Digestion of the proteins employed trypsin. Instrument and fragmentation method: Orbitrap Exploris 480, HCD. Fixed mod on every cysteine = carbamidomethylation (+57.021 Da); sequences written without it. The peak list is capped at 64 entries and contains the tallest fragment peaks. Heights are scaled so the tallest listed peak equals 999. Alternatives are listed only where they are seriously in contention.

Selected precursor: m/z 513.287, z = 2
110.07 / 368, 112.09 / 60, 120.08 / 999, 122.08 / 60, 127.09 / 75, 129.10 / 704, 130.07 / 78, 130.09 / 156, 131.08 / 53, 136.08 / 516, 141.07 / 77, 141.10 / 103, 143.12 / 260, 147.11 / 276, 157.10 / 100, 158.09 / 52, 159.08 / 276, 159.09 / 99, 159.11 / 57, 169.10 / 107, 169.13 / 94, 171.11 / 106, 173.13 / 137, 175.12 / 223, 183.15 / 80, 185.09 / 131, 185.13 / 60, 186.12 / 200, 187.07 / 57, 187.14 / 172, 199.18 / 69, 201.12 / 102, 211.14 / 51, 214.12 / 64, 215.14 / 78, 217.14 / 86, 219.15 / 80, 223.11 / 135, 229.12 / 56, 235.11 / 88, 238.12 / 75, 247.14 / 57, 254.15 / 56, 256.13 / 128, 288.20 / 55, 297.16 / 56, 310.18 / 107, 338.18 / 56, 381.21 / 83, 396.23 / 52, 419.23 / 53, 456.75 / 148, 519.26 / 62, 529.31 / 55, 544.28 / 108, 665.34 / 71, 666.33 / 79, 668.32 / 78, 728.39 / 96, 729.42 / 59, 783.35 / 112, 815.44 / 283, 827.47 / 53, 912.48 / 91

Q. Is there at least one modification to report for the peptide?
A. The answer is no.

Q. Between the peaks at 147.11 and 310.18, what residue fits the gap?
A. A residue mass of 163.06, that of tyrosine (Y), matches the observed gap of 163.07.

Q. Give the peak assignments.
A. 147.11 y1 | 310.18 y2 | 381.21 y3 | 544.28 y4 | 728.39 y6 | 815.44 y7 | 912.48 y8 | 456.75 y8++ | 211.14 b2 | 129.10 y1-H2O | 130.09 y1-NH3 | 183.15 a2 | 238.12 int PSA-H2O | 256.13 int PSA | 136.08 imm Y

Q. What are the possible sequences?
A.
- LPSALYAYK | confident

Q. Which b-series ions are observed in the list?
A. b2.

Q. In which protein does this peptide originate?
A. Putative phosphoenolpyruvate synthase regulatory protein (Rmet_1452, Q1LNE1), residues 186 to 194.